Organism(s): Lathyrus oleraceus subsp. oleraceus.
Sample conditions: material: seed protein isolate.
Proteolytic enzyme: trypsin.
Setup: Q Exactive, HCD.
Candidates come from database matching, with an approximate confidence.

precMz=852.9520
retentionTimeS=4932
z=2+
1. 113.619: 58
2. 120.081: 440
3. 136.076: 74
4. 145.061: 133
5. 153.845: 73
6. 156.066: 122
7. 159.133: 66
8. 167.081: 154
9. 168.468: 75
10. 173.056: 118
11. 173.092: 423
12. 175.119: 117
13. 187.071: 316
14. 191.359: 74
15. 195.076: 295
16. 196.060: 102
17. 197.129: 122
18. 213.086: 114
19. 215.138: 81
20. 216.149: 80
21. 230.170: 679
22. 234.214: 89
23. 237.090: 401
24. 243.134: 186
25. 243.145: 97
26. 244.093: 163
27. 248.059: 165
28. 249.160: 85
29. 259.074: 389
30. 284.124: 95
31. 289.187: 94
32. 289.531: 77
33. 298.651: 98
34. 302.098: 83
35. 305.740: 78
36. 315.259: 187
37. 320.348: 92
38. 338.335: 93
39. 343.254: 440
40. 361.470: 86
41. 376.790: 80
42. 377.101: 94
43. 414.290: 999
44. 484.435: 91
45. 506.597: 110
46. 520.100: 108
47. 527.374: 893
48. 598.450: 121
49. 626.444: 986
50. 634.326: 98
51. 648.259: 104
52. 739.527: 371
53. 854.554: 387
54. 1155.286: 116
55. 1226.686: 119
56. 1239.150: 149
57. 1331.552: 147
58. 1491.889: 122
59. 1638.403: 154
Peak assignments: y2 237.090 | b1 343.254 | b2 414.290 | b3 527.374 | b4 626.444 | b5 739.527 | b6 854.554 | b10 1226.686 | y2-CH4SO 173.092 | a1 315.259 | a4 598.450 | int. GEG 244.093 | int. DGE 302.098 | tag ion 230.170
Candidate: (tmt)-IALVIDGEGELEM(ox)A (99%)
Modified residues: a TMT 6/10/11-plex tag on the N-terminus and oxidation on M13
Elemental formula: C71[13C]4H126N15[15N]O26S
Mass error: +2.3 ppm
Intensity explained: 52%
Backbone bonds with an ion: 8 of 13
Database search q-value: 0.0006
Observed mass: 1703.889 Da
Specificity: one end was not made by the enzyme
Order not fixed by the main ion series: G7-E10, L11-E12, M13-A14